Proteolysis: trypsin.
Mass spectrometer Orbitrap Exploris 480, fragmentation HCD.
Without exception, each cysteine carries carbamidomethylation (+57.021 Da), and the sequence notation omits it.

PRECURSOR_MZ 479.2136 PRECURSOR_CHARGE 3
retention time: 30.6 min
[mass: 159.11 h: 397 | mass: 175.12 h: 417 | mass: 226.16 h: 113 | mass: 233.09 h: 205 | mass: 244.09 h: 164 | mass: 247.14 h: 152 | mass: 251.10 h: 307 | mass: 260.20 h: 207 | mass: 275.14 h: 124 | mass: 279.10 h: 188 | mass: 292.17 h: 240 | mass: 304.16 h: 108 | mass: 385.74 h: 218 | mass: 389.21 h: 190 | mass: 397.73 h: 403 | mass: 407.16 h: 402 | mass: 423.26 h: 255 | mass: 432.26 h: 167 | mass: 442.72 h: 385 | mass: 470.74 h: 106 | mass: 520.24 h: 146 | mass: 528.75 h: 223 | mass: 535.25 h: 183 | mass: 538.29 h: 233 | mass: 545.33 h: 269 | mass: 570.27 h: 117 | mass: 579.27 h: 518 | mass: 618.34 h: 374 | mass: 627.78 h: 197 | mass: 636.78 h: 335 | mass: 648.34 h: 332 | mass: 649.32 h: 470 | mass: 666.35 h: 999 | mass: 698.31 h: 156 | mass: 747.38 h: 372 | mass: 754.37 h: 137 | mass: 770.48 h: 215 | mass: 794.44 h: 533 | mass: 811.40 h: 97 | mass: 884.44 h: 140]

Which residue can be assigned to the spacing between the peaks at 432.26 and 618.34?
It works out to 186.08, which fits tryptophan (W) (residue mass 186.08).

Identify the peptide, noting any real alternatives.
YDTGDHEWKER (prob. 99%)

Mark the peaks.
175.12 y1 +R | 304.16 y2 +E | 432.26 y3 +K | 618.34 y4 +W | 747.38 y5 +E | 884.44 y6 +H | 442.72 y6 2+ | 528.75 y8 2+ +GD | 579.27 y9 2+ +T | 636.78 y10 2+ +D | 279.10 b2 +YD | 570.27 y9-H2O 2+ | 627.78 y10-H2O 2+ | 251.10 a2
Probably co-isolated: YKQDYIK, 2+, precursor 479.26. Ions: 260.20 y2 | 292.17 b2 | 423.26 y3 | 535.25 b4 | 538.29 y4 | 666.35 y5 | 698.31 b5 | 794.44 y6 | 811.40 b6